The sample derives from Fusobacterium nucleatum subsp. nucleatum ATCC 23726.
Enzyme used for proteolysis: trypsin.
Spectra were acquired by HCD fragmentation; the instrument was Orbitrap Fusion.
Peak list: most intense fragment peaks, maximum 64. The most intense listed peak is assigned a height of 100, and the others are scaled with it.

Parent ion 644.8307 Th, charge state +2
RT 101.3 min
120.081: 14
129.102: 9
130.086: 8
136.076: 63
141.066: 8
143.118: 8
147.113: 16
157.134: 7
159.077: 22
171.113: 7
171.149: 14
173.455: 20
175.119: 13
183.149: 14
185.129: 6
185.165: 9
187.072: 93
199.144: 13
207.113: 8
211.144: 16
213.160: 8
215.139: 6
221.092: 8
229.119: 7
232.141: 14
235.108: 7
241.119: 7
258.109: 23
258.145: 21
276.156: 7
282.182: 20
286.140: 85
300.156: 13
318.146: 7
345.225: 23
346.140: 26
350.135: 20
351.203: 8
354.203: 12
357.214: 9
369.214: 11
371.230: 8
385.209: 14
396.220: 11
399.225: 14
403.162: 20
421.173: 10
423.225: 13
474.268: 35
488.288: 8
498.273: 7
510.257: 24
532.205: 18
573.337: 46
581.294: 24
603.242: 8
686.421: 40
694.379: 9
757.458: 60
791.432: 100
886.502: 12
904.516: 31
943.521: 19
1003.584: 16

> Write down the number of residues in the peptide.
Number of residues: 12.

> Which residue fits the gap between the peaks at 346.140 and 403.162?
Taking the difference yields 57.022, in agreement with glycine (G), residue mass 57.021.

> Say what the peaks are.
175.119: y1
232.141: y2
345.225: y3
474.268: y4
573.337: y5
686.421: y6
757.458: y7
886.502: y8
943.521: y9
346.140: b3
403.162: b4
532.205: b5
603.242: b6
318.146: a3
258.109: int GEA
300.156: int ELG
350.135: int YGE
399.225: int VELG
421.173: int AYGE
136.076: immonium Y

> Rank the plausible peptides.
1) (-17.03)-QAYGEALVELGR | 99%
Likely interfering peptide: GEVVLPLASFEK (2+, m/z 644.86): y1 147.113, b2 187.072, y2 276.156, b3 286.140, b4 385.209, y3 423.225, y4 510.257, y5 581.294, y6 694.379, y7 791.432, y8 904.516, y9 1003.584